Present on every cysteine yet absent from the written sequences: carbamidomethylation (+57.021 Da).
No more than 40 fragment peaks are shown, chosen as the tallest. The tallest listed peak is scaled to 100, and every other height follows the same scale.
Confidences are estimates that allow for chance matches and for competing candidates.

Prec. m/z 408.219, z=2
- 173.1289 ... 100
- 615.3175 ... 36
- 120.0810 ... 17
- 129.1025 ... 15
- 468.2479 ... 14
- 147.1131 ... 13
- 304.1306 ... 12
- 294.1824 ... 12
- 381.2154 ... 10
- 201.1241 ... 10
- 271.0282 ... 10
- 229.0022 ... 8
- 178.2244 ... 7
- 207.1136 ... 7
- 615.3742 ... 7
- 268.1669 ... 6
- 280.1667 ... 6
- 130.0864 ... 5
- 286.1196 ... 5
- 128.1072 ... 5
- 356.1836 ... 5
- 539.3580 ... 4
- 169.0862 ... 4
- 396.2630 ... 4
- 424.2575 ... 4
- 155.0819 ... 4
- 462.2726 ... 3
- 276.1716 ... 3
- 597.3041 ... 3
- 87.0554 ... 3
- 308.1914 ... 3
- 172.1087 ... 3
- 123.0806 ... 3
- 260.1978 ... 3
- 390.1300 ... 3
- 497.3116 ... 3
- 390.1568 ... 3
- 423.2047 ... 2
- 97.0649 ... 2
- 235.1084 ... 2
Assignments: y1 at 147.1131 | y2 at 294.1824 | y3 at 381.2154 | y4 at 468.2479 | y5 at 615.3175 | b2 at 201.1241 | y1-H2O at 129.1025 | y1-NH3 at 130.0864 | y2-H2O at 276.1716 | y5-H2O at 597.3041 | a2 at 173.1289 | internal FS-CO at 207.1136 | internal FS at 235.1084 | imm F at 120.0810
Interpretation: SIFSSFK, probability 0.99
Molecular formula: C39H58N8O11; Theoretical neutral mass: 814.4225 Da; Explained intensity: 67%; Source protein: Myosin K, putative (PBANKA_0908500, A0A509AJF0); Position in protein: 967-973; Protein's organism: Plasmodium berghei; Precursor neutral mass: 814.423 Da; Residues whose order the peaks leave open: S1-I2

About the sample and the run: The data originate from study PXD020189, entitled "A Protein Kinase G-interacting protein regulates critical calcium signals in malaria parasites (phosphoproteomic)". The biological material was derived from Plasmodium berghei ANKA. The study examines how the cGMP-dependent protein kinase PKG controls calcium signals in malaria parasites through its partner protein ICM1. Phosphoproteomic analysis in Plasmodium berghei gametocytes maps a densely phosphorylated ICM1 region whose phosphorylation depends on PKG activity. Proteins separated by SDS-PAGE, 180-220 kDa band excised, in-gel trypsin digestion, TiO2 then Fe-NTA phosphopeptide enrichment; nanoLC C18 90 min gradient, Orbitrap Fusion Lumos DDA with HCD. Conditions of this sample: strain: ANKA. The peptides come from proteins digested with trypsin. The experiment used Orbitrap Fusion Lumos as its mass spectrometer.